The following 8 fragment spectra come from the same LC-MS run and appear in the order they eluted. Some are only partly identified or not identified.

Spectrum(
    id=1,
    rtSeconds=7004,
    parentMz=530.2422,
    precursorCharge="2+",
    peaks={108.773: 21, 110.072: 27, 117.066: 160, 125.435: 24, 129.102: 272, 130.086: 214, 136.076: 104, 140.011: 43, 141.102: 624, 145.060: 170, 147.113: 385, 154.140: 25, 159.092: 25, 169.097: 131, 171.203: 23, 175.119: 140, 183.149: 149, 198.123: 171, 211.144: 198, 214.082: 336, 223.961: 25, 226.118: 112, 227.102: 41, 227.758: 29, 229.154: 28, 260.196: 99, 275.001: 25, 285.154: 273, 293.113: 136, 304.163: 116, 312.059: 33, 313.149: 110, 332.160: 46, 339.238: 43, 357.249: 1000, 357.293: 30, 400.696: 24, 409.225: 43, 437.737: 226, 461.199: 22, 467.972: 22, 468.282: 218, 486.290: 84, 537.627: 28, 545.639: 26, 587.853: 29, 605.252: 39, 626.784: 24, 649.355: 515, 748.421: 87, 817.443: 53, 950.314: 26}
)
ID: SGS[+79.9663]VYEPLK
Estimated probability: 99%
Other contenders: none
Assignments:
| m/z | ion |
|---|---|
| 117.066 | a2 |
| 129.102 | y1-H2O |
| 130.086 | y1-NH3 |
| 136.076 | Imm-Y |
| 145.060 | b2 |
| 147.113 | y1 |
| 183.149 | internal-PL-CO |
| 211.144 | internal-PL |
| 214.082 | b3-H3PO4 |
| 227.102 | internal-EP |
| 260.196 | y2 |
| 293.113 | internal-YE |
| 312.059 | b3 |
| 313.149 | b4-H3PO4 |
| 339.238 | y3-H2O |
| 357.249 | y3 |
| 409.225 | y7-H3PO4²⁺ |
| 437.737 | y8-H3PO4²⁺ |
| 468.282 | y4-H2O |
| 486.290 | y4 |
| 605.252 | b6-H3PO4 |
| 649.355 | y5 |
| 748.421 | y6 |
| 817.443 | y7-H3PO4 |

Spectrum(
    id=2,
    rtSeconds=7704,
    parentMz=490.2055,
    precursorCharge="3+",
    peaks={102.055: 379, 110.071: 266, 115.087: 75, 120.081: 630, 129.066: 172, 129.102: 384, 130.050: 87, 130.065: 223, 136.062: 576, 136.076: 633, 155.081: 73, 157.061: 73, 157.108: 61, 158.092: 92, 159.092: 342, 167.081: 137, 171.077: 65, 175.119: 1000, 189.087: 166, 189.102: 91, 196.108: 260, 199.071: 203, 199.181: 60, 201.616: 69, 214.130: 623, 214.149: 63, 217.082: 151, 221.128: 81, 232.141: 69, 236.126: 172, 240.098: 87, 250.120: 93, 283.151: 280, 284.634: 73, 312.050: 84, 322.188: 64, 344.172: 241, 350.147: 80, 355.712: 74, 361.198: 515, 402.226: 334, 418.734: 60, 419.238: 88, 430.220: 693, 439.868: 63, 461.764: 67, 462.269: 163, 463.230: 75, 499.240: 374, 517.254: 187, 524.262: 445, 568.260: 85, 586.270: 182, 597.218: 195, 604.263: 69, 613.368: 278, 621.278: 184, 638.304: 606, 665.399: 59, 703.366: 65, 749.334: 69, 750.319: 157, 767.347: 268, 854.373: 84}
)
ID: RGS[+79.9663]FSSENYWR
Estimated probability: 99%
Other contenders: none
Assignments:
| m/z | ion |
|---|---|
| 102.055 | Imm-E |
| 120.081 | Imm-F |
| 136.076 | Imm-Y |
| 157.108 | y1-H2O |
| 158.092 | y1-NH3 |
| 159.092 | Imm-W |
| 175.119 | y1 |
| 189.087 | internal-SE-CO |
| 199.071 | internal-SE-H2O |
| 214.130 | b2 |
| 217.082 | internal-SE |
| 283.151 | b3-H3PO4 |
| 344.172 | y2-NH3 |
| 350.147 | internal-YW |
| 361.198 | y2 |
| 430.220 | b4-H3PO4 |
| 517.254 | b5-H3PO4 |
| 524.262 | y3 |
| 597.218 | b5-H2O |
| 621.278 | y4-NH3 |
| 638.304 | y4 |
| 749.334 | y5-H2O |
| 750.319 | y5-NH3 |
| 767.347 | y5 |
| 854.373 | y6 |

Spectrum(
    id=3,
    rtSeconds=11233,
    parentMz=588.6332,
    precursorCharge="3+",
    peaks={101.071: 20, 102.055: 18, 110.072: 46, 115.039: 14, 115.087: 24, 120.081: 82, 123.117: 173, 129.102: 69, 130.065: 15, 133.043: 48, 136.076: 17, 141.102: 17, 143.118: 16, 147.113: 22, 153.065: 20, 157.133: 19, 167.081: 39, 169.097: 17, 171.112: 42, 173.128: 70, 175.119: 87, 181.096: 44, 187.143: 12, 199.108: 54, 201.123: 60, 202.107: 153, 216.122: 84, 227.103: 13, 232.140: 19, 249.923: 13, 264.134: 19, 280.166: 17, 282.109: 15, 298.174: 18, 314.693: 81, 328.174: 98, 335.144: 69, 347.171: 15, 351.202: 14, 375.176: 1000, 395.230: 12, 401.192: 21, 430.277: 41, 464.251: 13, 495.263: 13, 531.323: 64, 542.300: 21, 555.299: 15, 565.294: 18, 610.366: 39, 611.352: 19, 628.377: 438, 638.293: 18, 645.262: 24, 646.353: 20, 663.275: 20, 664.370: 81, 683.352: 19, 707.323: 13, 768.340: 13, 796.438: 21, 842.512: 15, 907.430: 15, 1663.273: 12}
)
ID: TVS[+79.9663]PPTVC[+57.0215]TIPTVVGR
Estimated probability: 95%
Other contenders: none
Assignments:
| m/z | ion |
|---|---|
| 133.043 | Imm-C(cam) |
| 173.128 | a2 |
| 175.119 | y1 |
| 201.123 | b2 |
| 232.140 | y2 |
| 280.166 | internal-PTV-H2O |
| 298.174 | internal-PTV |
| 314.693 | y6²⁺ |
| 395.230 | internal-PPTV |
| 430.277 | y4 |
| 464.251 | b5-H3PO4 |
| 531.323 | y5 |
| 542.300 | y10-H2O²⁺ |
| 565.294 | b6-H3PO4 |
| 610.366 | y6-H2O |
| 611.352 | y6-NH3 |
| 628.377 | y6 |
| 645.262 | b6-H2O |
| 663.275 | b6 |
| 664.370 | b7-H3PO4 |
| 842.512 | y8 |

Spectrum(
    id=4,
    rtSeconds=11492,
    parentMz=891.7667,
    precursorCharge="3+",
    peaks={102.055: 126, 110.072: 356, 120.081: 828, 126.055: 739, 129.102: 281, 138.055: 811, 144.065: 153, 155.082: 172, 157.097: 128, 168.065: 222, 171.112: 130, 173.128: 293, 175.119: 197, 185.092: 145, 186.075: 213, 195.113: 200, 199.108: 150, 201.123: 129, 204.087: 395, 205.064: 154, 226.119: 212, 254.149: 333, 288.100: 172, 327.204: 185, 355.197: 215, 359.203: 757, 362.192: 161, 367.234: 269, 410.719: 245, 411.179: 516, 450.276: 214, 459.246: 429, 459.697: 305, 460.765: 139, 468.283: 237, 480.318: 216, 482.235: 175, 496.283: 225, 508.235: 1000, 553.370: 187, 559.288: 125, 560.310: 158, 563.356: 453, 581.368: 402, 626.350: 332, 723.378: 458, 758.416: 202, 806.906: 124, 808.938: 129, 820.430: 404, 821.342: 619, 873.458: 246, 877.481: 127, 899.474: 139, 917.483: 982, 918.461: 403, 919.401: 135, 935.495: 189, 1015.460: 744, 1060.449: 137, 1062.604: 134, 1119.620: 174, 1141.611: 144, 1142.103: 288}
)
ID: TPGVLLPGAGGAAGFGM[+15.9949]TSPPPPTS[+79.9663]PSR
Estimated probability: 80%
Other contenders: TPGVLLPGAGGAAGFGM[+15.9949]TSPPPPT[+79.9663]SPSR - 10%
Localization is not certain.
Assignments, assuming the first:
| m/z | ion |
|---|---|
| 120.081 | Imm-F |
| 129.102 | internal-GV-CO |
| 155.082 | internal-PG |
| 157.097 | internal-GV |
| 171.112 | a2 |
| 175.119 | y1 |
| 185.092 | internal-SP |
| 195.113 | internal-PP |
| 199.108 | b2 |
| 205.064 | internal-GM[+15.9949] |
| 226.119 | internal-PGA |
| 254.149 | internal-PGV |
| 327.204 | a4 |
| 355.197 | b4 |
| 359.203 | y3 |
| 362.192 | y7-H3PO4²⁺ |
| 367.234 | internal-PGVL |
| 410.719 | y8-H3PO4²⁺ |
| 411.179 | y7²⁺ |
| 450.276 | b5-H2O |
| 459.246 | y9-H3PO4²⁺ |
| 468.283 | b5 |
| 480.318 | internal-PGVLL |
| 508.235 | y9²⁺ |
| 553.370 | a6 |
| 563.356 | b6-H2O |
| 581.368 | b6 |
| 723.378 | y7-H3PO4 |
| 820.430 | y8-H3PO4 |
| 917.483 | y9-H3PO4 |
| 1015.460 | y9 |
| 1062.604 | b13 |
| 1119.620 | b14 |

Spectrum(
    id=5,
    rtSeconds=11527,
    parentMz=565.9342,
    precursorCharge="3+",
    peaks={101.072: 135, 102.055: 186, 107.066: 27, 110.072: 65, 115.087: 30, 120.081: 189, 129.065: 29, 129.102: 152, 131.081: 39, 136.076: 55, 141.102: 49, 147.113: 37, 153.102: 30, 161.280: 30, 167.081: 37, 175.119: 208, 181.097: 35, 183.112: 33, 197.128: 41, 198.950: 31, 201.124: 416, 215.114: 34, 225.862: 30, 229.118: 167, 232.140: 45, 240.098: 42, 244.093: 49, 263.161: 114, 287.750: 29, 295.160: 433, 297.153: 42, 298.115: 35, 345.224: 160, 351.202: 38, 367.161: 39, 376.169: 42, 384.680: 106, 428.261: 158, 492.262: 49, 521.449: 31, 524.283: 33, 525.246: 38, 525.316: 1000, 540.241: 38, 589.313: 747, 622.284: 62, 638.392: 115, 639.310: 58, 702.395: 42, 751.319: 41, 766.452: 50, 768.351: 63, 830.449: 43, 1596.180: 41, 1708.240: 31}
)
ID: DLIS[+79.9663]NNEQLPM[+15.9949]LGR
Estimated probability: 90%
Other contenders: none
Assignments:
| m/z | ion |
|---|---|
| 101.072 | Imm-Q |
| 102.055 | Imm-E |
| 175.119 | y1 |
| 201.124 | a2 |
| 215.114 | y2-NH3 |
| 229.118 | b2 |
| 232.140 | y2 |
| 244.093 | internal-NE |
| 263.161 | y5-CH4SO²⁺ |
| 295.160 | y5²⁺ |
| 345.224 | y3 |
| 428.261 | y4-CH4SO |
| 492.262 | y4 |
| 525.316 | y5-CH4SO |
| 589.313 | y5 |
| 639.310 | b6-H3PO4 |
| 702.395 | y6 |
| 766.452 | y7-CH4SO |
| 768.351 | b7-H3PO4 |
| 830.449 | y7 |

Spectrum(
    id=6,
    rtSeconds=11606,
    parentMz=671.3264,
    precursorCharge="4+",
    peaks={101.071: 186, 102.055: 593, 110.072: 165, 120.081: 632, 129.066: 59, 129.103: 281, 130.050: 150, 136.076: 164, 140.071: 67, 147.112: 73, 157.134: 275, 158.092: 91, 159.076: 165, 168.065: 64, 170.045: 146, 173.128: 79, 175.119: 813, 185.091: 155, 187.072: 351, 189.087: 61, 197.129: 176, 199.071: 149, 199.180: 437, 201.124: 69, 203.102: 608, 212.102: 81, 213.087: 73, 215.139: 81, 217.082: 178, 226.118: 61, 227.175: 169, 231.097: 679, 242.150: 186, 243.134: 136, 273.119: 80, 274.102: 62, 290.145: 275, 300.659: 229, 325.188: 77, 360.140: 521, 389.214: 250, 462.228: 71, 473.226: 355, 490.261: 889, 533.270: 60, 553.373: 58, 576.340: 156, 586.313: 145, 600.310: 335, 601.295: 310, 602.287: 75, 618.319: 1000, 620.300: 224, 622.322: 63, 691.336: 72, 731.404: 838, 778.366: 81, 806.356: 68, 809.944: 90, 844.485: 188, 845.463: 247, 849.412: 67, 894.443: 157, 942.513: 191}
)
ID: TEELIES[+79.9663]PKLESSEGEIIQTVDR
Estimated probability: 65%
Other contenders: TEELIESPKLESS[+79.9663]EGEIIQTVDR - 20%; TEELIESPKLES[+79.9663]SEGEIIQTVDR - 15%
Localization is not certain.
Assignments, assuming the first:
| m/z | ion |
|---|---|
| 101.071 | Imm-Q |
| 102.055 | Imm-E |
| 158.092 | y1-NH3 |
| 159.076 | internal-EG-CO |
| 173.128 | internal-TV-CO |
| 175.119 | y1 |
| 187.072 | internal-EG |
| 189.087 | internal-ES-CO |
| 199.071 | internal-ES-H2O |
| 199.180 | internal-LI-CO |
| 201.124 | internal-TV |
| 203.102 | a2 |
| 213.087 | b2-H2O |
| 215.139 | internal-EL-CO |
| 217.082 | internal-ES |
| 227.175 | internal-LI |
| 231.097 | b2 |
| 242.150 | internal-IQ |
| 243.134 | internal-EL |
| 273.119 | y2-NH3 |
| 274.102 | internal-SEG |
| 290.145 | y2 |
| 300.659 | y5-H2O²⁺ |
| 360.140 | b3 |
| 389.214 | y3 |
| 473.226 | b4 |
| 490.261 | y4 |
| 586.313 | b5 |
| 600.310 | y5-H2O |
| 601.295 | y5-NH3 |
| 618.319 | y5 |
| 731.404 | y6 |
| 844.485 | y7 |

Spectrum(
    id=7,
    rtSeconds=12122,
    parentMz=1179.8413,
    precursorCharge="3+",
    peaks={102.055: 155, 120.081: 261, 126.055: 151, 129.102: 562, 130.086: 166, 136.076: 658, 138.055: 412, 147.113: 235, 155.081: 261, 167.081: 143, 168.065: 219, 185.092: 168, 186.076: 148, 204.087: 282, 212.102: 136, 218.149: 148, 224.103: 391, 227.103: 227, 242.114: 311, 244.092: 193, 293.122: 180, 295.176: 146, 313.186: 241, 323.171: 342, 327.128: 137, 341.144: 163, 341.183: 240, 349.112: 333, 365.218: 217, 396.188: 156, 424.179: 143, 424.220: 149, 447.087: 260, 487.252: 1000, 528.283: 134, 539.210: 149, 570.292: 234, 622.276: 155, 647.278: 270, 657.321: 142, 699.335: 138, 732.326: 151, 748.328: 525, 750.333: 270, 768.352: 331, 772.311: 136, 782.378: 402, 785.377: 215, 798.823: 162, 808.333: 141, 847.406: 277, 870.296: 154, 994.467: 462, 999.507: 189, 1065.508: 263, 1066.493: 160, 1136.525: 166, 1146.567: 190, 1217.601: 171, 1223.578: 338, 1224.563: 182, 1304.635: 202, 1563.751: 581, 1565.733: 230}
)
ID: KTPEGDAS[+79.9663]PST[+79.9663]PEENETTTTSAFTIQEYFAK
Estimated probability: 25%
Other contenders: KTPEGDAS[+79.9663]PS[+79.9663]TPEENETTTTSAFTIQEYFAK - 15%; KTPEGDAS[+79.9663]PSTPEENETT[+79.9663]TTSAFTIQEYFAK - 10%; KTPEGDAS[+79.9663]PSTPEENETTT[+79.9663]TSAFTIQEYFAK - 10%
Localization is not certain.
Assignments, assuming the first:
| m/z | ion |
|---|---|
| 102.055 | Imm-E |
| 120.081 | Imm-F |
| 129.102 | y1-H2O |
| 130.086 | y1-NH3 |
| 136.076 | Imm-Y |
| 147.113 | y1 |
| 218.149 | y2 |
| 244.092 | internal-GDA |
| 365.218 | y3 |
| 528.283 | y4 |
| 657.321 | y5 |
| 699.335 | b7 |
| 768.352 | b8-H3PO4 |
| 785.377 | y6 |
| 999.507 | y8 |
| 1146.567 | y9 |
| 1217.601 | y10 |
| 1304.635 | y11 |

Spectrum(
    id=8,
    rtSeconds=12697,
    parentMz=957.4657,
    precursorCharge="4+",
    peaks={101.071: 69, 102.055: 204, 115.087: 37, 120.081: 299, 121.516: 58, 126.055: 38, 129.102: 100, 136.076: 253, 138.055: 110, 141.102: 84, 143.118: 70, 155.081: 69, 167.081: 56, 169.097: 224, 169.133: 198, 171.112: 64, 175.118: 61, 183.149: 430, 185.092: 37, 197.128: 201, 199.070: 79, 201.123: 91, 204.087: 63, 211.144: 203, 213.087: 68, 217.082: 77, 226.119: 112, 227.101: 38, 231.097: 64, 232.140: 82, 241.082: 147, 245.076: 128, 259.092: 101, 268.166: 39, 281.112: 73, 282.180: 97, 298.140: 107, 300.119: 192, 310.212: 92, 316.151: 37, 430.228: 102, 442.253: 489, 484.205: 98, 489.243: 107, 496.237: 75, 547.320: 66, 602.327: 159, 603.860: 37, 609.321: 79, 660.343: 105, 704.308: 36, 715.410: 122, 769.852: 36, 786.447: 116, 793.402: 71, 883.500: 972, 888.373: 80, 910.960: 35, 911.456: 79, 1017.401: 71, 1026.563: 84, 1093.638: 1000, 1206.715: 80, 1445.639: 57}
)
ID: VSEPGTSSQQSDEILSES[+79.9663]PSPSDPVLPLPALIQEGR
Estimated probability: 40%
Other contenders: VSEPGTSSQQSDEILSESPS[+79.9663]PSDPVLPLPALIQEGR - 25%; VSEPGTSSQQSDEILS[+79.9663]ESPSPSDPVLPLPALIQEGR - 10%; VSEPGTSSQQSDEILSESPSPS[+79.9663]DPVLPLPALIQEGR - 5%
Localization is not certain.
Assignments, assuming the first:
| m/z | ion |
|---|---|
| 101.071 | Imm-Q |
| 102.055 | Imm-E |
| 155.081 | internal-PG |
| 167.081 | internal-PS-H2O |
| 169.097 | b2-H2O |
| 169.133 | internal-PV-CO |
| 175.118 | y1 |
| 183.149 | internal-LP-CO |
| 185.092 | internal-PS |
| 197.128 | internal-PV |
| 199.070 | internal-SE-H2O |
| 201.123 | internal-LS |
| 211.144 | internal-LP |
| 213.087 | internal-DP |
| 217.082 | internal-SE |
| 227.101 | internal-EP |
| 232.140 | y2 |
| 245.076 | internal-DE |
| 282.180 | internal-LPA |
| 298.140 | b3-H2O |
| 300.119 | internal-PSD |
| 310.212 | internal-PVL |
| 316.151 | b3 |
| 442.253 | y8²⁺ |
| 484.205 | internal-PSPSD |
| 489.243 | y4 |
| 496.237 | internal-PSDPV |
| 547.320 | y10²⁺ |
| 602.327 | y5 |
| 603.860 | y11²⁺ |
| 609.321 | internal-PSDPVL |
| 715.410 | y6 |
| 786.447 | y7 |
| 883.500 | y8 |
| 1093.638 | y10 |
| 1206.715 | y11 |
| 1445.639 | b14 |

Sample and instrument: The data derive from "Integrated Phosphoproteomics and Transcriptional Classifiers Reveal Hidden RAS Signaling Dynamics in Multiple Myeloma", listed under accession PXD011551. The sample was obtained from Homo sapiens. Experimental condition: health: multiple myeloma; strain: AMO-1; extract: phosphopeptide enrichment (Fe3+-IMAC). The digestion used trypsin. Data were collected with HCD fragmentation on Q Exactive Plus.